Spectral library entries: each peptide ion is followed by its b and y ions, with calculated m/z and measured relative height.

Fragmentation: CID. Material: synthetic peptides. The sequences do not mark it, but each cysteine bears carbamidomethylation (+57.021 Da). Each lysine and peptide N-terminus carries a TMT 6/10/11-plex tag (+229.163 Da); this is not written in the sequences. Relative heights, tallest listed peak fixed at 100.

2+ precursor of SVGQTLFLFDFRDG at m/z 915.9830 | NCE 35
317.202 6 b(1)
347.167 3 y(3)
416.271 10 b(2)
473.292 5 b(3)
494.236 100 y(4)
565.287 2 y(9) 2+
601.351 13 b(4)
609.263 5 y(5)
615.811 5 y(10) 2+
679.841 2 y(11) 2+
702.398 13 b(5)
708.351 5 y(12) 2+
756.331 10 y(6)
757.886 13 y(13) 2+
815.482 30 b(6)
820.954 35 b(12) 2+
869.415 16 y(7)
878.467 57 b(13) 2+
962.551 24 b(7)
1016.484 10 y(8)
1075.635 22 b(8)
1129.568 6 y(9)
1222.703 10 b(9)
1230.615 6 y(10)
1337.730 76 b(10)
1358.674 2 y(11)
1415.695 10 y(12)
1484.799 3 b(11)
1514.764 5 y(13)

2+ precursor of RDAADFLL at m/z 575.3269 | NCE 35
245.186 2 y(2)
322.190 3 b(4) 2+
379.703 100 b(5) 2+
453.238 34 b(6) 2+
501.298 8 b(2)
509.780 59 b(7) 2+
643.372 2 b(4)
758.399 6 b(5)
905.468 9 b(6)
1018.552 3 b(7)

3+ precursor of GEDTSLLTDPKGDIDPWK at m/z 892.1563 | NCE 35
376.276 8 y(1)
416.234 2 b(2)
531.261 14 b(3)
562.355 2 y(2)
659.408 100 y(3)
719.341 3 b(5)
757.443 86 y(9) 2+
774.435 3 y(4)
808.451 5 b(11) 2+
814.956 3 y(10) 2+
832.425 5 b(6)
836.962 2 b(12) 2+
865.480 3 y(11) 2+
894.475 5 b(13) 2+
945.509 5 b(7)
951.017 5 b(14) 2+
1008.531 39 b(15) 2+
1046.557 3 b(8)
1059.567 2 y(7)
1072.604 12 y(15) 2+
1130.117 2 y(16) 2+
1161.584 95 b(9)
1258.636 5 b(10)

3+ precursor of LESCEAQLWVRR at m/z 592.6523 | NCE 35
175.119 7 y(1)
215.648 1 y(3) 2+
308.688 4 y(4) 2+
331.220 3 y(2)
343.254 16 b(1)
365.230 6 y(5) 2+
429.259 4 y(6) 2+
430.288 8 y(3)
464.777 100 y(7) 2+
472.297 23 b(2)
529.299 3 y(8) 2+
559.329 12 b(3)
609.314 4 y(9) 2+
616.368 9 y(4)
652.830 41 y(10) 2+
717.351 64 y(11) 2+
719.360 16 b(4)
729.452 6 y(5)
801.419 90 b(11) 2+
848.402 47 b(5)
857.510 2 y(6)
919.439 10 b(6)
928.548 2 y(7)
1047.498 13 b(7)
1160.582 6 b(8)
1445.730 2 b(10)

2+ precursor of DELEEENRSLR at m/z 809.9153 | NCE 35
288.203 1 y(2)
323.193 1 y(5) 2+
345.197 15 b(1)
375.235 7 y(3)
387.714 1 y(6) 2+
452.236 2 y(7) 2+
474.240 12 b(2)
531.336 2 y(4)
573.299 7 y(9) 2+
587.324 7 b(3)
622.801 7 b(8) 2+
637.820 100 y(10) 2+
645.379 13 y(5)
666.317 3 b(9) 2+
716.366 23 b(4)
722.859 16 b(10) 2+
774.422 11 y(6)
845.409 20 b(5)
903.464 13 y(7)
974.452 22 b(6)
1032.507 1 y(8)
1088.495 4 b(7)
1145.591 5 y(9)
1244.596 4 b(8)
1274.634 8 y(10)
1331.628 1 b(9)
1444.712 9 b(10)

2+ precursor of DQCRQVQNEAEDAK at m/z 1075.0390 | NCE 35
345.197 4 b(1)
376.276 6 y(1)
447.313 64 y(2)
473.256 1 b(2)
562.340 11 y(3)
629.812 1 b(8) 2+
633.286 1 b(3)
691.382 4 y(4)
694.333 3 b(9) 2+
729.852 3 b(10) 2+
758.899 2 y(11) 2+
762.419 15 y(5)
789.388 4 b(4)
794.373 6 b(11) 2+
838.915 3 y(12) 2+
851.886 48 b(12) 2+
887.405 4 b(13) 2+
891.462 4 y(6)
902.944 100 y(13) 2+
917.446 3 b(5)
1005.505 8 y(7)
1016.514 6 b(6)
1133.564 4 y(8)
1144.573 5 b(7)
1232.632 5 y(9)
1258.616 5 b(8)
1360.691 6 y(10)
1387.659 13 b(9)
1458.696 4 b(10)
1587.738 9 b(11)
1702.765 56 b(12)
1773.802 5 b(13)
1804.881 2 y(13)

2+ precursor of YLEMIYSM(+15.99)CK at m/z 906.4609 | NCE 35
376.276 10 y(1)
393.234 30 b(1)
506.318 24 b(2)
523.764 7 y(6) 2+
536.306 26 y(2)
589.284 3 y(7) 2+
635.360 69 b(3)
653.806 2 y(8) 2+
683.342 20 y(3)
710.348 2 y(9) 2+
766.401 68 b(4)
770.374 16 y(4)
879.485 100 b(5)
933.437 46 y(5)
1042.548 32 b(6)
1046.521 32 y(6)
1129.580 18 b(7)
1177.562 30 y(7)
1306.604 16 y(8)
1419.688 14 y(9)
1436.646 7 b(9)

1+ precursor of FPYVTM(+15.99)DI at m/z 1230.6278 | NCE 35
377.239 15 b(1)
474.291 2 b(2)
495.212 4 y(4)
594.280 2 y(5)
637.355 32 b(3)
736.423 70 b(4)
837.471 37 b(5)
854.396 76 y(7)
984.506 13 b(6)
1099.533 100 b(7)

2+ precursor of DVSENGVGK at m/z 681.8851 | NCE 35
345.197 32 b(1)
352.219 2 y(5) 2+
376.276 21 y(1)
416.740 3 y(6) 2+
433.297 30 y(2)
444.266 16 b(2)
460.256 1 y(7) 2+
509.790 4 y(8) 2+
531.298 13 b(3)
532.366 11 y(3)
589.387 34 y(4)
660.340 100 b(4)
703.430 21 y(5)
774.383 15 b(5)
831.405 13 b(6)
832.473 13 y(6)
919.505 27 y(7)
930.473 20 b(7)
987.494 8 b(8)
1018.573 18 y(8)